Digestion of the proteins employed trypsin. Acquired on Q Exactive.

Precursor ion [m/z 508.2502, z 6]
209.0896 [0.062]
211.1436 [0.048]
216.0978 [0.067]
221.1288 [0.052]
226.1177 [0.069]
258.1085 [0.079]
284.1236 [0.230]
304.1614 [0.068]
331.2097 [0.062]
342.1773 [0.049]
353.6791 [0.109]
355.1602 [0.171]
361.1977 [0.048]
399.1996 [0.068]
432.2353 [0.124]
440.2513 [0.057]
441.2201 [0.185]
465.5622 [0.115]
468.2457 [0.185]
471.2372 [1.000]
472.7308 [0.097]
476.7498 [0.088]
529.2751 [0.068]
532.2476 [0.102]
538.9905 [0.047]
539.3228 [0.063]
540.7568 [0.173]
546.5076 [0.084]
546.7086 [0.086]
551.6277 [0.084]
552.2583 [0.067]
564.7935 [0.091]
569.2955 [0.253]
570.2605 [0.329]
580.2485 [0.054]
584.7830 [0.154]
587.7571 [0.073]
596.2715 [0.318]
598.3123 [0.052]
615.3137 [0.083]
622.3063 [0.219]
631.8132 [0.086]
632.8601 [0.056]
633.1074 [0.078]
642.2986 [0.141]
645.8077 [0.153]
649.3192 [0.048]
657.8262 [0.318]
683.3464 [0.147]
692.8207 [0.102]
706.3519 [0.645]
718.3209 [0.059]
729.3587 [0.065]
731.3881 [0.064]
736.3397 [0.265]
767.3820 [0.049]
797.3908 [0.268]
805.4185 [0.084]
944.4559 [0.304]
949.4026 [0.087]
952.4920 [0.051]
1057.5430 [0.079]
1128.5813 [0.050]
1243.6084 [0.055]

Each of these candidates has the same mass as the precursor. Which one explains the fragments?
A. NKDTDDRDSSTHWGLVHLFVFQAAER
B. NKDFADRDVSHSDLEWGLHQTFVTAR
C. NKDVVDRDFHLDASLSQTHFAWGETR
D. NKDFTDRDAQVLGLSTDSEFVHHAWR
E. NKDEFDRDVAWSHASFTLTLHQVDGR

D, which is NKDFTDRDAQVLGLSTDSEFVHHAWR. Tally of matched b and y ions: 1 for A, 0 for B, 0 for C, 16 for D and 0 for E.

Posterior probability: 99%
Explained peaks: 361.1977: y_2 | 432.2353: y_3 | 569.2955: y_4 | 706.3519: y_5 | 353.6791: y_5++ | 805.4185: y_6 | 952.4920: y_7 | 476.7498: y_7++ | 584.7830: y_9++ | 642.2986: y_10++ | 692.8207: y_11++ | 736.3397: y_12++ | 532.2476: b_9++ | 355.1602: b_9+++ | 596.2715: b_10++ | 645.8077: b_11++ | 552.2583: y_4-NH3 | 226.1177: b_2-NH3 | 587.7571: b_10-NH3++